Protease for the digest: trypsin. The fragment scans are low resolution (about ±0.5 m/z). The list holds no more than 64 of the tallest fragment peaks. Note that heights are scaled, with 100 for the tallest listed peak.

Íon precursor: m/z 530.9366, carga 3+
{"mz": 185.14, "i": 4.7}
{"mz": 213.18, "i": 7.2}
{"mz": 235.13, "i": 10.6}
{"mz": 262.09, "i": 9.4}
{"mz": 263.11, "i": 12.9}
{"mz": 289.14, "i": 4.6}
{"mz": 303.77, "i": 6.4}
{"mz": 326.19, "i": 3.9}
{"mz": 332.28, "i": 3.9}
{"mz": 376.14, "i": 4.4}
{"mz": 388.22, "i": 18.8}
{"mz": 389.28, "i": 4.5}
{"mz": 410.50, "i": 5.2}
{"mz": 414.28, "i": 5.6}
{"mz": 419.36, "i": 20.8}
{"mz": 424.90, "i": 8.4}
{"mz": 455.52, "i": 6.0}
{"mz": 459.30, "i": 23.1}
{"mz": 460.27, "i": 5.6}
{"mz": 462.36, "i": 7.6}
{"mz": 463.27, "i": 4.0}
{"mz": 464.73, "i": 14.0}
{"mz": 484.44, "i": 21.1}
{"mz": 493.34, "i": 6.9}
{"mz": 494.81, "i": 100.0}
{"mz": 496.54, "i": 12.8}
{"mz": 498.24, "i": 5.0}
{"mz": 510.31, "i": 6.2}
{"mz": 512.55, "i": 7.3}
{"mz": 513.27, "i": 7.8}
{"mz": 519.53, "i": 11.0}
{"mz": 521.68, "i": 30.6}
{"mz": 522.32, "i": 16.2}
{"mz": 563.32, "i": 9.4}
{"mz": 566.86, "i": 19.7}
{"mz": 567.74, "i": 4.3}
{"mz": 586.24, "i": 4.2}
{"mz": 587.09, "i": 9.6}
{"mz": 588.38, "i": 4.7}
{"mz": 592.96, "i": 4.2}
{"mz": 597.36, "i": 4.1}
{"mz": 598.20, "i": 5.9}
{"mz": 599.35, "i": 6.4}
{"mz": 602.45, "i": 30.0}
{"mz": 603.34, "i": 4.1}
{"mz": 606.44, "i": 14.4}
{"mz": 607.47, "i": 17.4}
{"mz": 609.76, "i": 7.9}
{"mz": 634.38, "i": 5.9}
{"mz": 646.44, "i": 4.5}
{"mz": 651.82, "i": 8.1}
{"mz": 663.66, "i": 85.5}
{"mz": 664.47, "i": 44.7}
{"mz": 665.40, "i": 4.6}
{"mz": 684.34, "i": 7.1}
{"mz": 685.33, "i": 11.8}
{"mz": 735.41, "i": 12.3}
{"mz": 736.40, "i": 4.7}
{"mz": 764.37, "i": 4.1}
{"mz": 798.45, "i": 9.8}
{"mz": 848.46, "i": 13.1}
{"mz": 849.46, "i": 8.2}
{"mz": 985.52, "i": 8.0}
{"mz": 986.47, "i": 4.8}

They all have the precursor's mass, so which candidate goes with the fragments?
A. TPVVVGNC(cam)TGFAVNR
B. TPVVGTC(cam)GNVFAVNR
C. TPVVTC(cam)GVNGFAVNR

(A)
How many b and y ions match? 13 for A, 8 for B and 11 for C.

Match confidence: near certain, 99%
Assignments: y2 at 289.14; y3 at 388.22; y4 at 459.30; y5 at 606.44; y6 at 663.66; y7 at 764.37; b5 at 496.54; b8++ at 414.28; b9++ at 464.73; b10 at 985.52; b10++ at 493.34; b11++ at 566.86; b12++ at 602.45; b13++ at 651.82; y5-H2O at 588.38; y6-NH3 at 646.44; b10-H2O++ at 484.44; y3 isotope at 389.28; y4 isotope at 460.27; y6 isotope at 664.47; b10 isotope at 986.47